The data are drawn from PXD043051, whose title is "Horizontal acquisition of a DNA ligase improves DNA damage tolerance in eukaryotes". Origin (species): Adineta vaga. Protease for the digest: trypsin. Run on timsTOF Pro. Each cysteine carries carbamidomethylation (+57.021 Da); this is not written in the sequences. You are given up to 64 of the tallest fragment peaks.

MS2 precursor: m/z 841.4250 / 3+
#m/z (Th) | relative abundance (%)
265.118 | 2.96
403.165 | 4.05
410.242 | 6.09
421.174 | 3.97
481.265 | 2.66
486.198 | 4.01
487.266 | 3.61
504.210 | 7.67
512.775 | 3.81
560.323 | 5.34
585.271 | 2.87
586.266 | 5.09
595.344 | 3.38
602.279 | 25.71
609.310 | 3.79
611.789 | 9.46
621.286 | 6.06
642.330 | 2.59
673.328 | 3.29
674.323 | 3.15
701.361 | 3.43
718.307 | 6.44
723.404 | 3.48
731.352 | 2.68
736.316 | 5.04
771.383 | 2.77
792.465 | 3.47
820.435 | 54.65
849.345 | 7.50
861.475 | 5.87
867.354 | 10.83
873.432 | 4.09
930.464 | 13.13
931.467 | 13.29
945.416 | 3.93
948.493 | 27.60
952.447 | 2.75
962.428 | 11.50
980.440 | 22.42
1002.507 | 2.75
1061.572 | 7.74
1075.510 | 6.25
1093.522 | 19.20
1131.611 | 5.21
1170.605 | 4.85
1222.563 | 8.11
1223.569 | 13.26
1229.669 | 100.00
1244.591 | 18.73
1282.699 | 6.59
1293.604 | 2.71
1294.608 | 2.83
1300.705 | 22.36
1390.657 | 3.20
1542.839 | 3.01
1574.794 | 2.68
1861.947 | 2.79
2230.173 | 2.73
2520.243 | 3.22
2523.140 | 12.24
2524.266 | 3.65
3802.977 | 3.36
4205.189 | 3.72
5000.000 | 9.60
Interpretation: EYQTVDMLLEAPAIQPYLNWK
How sure: confident, 99%
Monoisotopic mass: 2521.2563 Da
Mass error: -1.2 ppm
Share of listed intensity explained: 65%
Bond coverage: 14 of 20
Observed mass: 2521.253 Da
Residues whose order the peaks leave open: E1-Y2, T4-V5, P16-Y17, L18-K21
Fragment ions: 560.32 [y4], 820.44 [y6], 948.49 [y7], 1061.57 [y8], 1229.67 [y10], 1300.71 [y11], 1542.84 [y13], 2230.17 [y19], 421.17 [b3], 621.29 [b5], 736.32 [b6], 867.35 [b7], 980.44 [b8], 1093.52 [b9], 1222.56 [b10], 1293.60 [b11], 1390.66 [b12], 1574.79 [b14], 931.47 [y7-NH3], 403.17 [b3-H2O], 504.21 [b4-H2O], 718.31 [b6-H2O], 849.35 [b7-H2O], 962.43 [b8-H2O], 1075.51 [b9-H2O], 265.12 [a2], 952.45 [a8], 410.24 [internal PAIQ], 1294.61 [b11 M+1]